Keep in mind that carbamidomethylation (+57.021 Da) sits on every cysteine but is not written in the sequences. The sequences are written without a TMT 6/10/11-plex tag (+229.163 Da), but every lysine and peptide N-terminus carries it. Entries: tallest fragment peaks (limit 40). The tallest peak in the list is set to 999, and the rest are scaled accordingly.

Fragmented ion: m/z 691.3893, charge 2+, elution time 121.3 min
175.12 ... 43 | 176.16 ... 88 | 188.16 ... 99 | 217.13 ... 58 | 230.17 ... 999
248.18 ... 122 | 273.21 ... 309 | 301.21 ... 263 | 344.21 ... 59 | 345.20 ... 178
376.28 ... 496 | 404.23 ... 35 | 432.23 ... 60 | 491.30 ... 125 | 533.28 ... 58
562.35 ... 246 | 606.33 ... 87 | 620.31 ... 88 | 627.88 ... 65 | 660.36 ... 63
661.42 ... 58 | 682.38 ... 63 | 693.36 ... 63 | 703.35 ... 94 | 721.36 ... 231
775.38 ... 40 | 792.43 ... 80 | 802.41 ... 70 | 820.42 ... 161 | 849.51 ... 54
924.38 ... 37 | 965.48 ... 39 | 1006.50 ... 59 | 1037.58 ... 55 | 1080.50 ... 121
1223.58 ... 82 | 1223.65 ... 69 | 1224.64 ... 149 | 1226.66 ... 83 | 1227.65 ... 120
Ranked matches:
* DSTSTVWK | 0.99
Mods: only the fixed ones; Chemical formula: C56[13C]8H102N12[15N]2O19; Monoisotopic mass: 1380.7655 Da; Error: -1.0 ppm; Share of listed intensity explained: 60%; Bonds covered: 7 of 7; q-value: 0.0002; From protein: Eukaryotic translation initiation factor 4E type 3 (EIF4E3, Q8N5X7); Observed mass: 1380.764 Da; Order taken from the database: none
Peak labels: cleaved tag at 230.17, b1+ at 345.20, y1+ at 376.28, a2+ at 404.23, b2+ at 432.23, b3+ at 533.28, y2+ at 562.35, b4+ at 620.31, y3+ at 661.42, p-H2O++ at 682.38, a5+ at 693.36, b5-H2O+ at 703.35, b5+ at 721.36, a6+ at 792.43, b6-H2O+ at 802.41, b6+ at 820.42, y5+ at 849.51, b7+ at 1006.50, y7+ at 1037.58

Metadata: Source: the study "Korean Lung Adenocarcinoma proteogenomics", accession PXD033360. The sample was taken from Homo sapiens. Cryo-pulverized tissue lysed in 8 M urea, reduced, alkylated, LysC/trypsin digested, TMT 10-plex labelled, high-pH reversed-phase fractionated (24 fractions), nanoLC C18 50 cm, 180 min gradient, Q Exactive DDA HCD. Experimental condition: material: lung tissue; clinical group: never-smoker lung adenocarcinoma without EGFR or ALK alteration; extract: tryptic peptides, high-pH reversed-phase fraction, global proteome; fraction: 19. Cleavage enzyme: trypsin. MS instrument: Q Exactive | fragmentation: HCD.